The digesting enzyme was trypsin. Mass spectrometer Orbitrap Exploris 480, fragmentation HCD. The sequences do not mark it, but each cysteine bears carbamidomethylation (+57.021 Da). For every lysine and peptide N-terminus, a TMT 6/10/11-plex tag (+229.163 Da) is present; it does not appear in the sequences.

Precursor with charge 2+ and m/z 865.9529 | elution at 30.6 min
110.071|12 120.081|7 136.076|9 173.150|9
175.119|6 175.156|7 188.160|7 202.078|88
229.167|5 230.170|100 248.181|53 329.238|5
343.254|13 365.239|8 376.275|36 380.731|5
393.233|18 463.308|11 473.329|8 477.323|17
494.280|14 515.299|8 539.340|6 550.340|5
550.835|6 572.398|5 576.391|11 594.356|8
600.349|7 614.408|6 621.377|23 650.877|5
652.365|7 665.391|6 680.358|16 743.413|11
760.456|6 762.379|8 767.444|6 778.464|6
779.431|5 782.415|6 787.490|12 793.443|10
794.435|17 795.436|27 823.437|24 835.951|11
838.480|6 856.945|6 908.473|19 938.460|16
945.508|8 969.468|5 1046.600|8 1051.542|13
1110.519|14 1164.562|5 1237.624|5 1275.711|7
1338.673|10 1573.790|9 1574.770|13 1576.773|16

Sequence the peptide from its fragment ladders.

The precursor ion (m/z 865.9529, charge 2+) has a neutral mass of 1729.891 Da.

y series (read from the C-terminus; start 19.018, water plus a proton):
y1 376.275: +357.257 = K(+229.16)
y2 463.308: +87.033 = S
y3 550.340: +87.032 = S
y4 621.377: +71.037 = A
y6 823.437: +202.060 = possibly A + M, or D + S
y7 938.460: +115.023 = D
y8 1051.542: +113.082 = L/I
y9 1237.624: +186.082 = W
y10 1338.673: +101.049 = T
Step from the final y ion to the whole peptide (MH+): 392.23 = Y with the terminal +229.16

From the N-terminus, the b series, with one proton (1.007) as its origin:
b1 393.233: +392.226 = Y with the terminal +229.16
b2 494.280: +101.047 = T
b3 680.358: +186.078 = W
b4 793.443: +113.085 = L/I
b5 908.473: +115.030 = D
b7 1110.519: +202.046 = possibly D + S

Combined: YTWLD[gap 202.046]ASSK. These steps give only the mass of each gap. I and L are not distinguished.

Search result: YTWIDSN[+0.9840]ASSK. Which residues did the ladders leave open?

SN[+0.9840] weighs 202.059, for the gap of 202.046.
Peptide mass: 1729.893 Da (calculated).

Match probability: 98%
Assignments: cleaved tag = 230.170, y1 = 376.275, y6 = 823.437, y4 = 621.377, b5 = 908.473, b1 = 393.233, b3 = 680.358, y7 = 938.460, b2 = 494.280, b7 = 1110.519, y8 = 1051.542, y2 = 463.308, b4 = 793.443, y10 = 1338.673, imm. Y = 136.076, a1 = 365.239, a3 = 652.365, precursor-H2O 2+ = 856.945, y9 = 1237.624, y3 = 550.340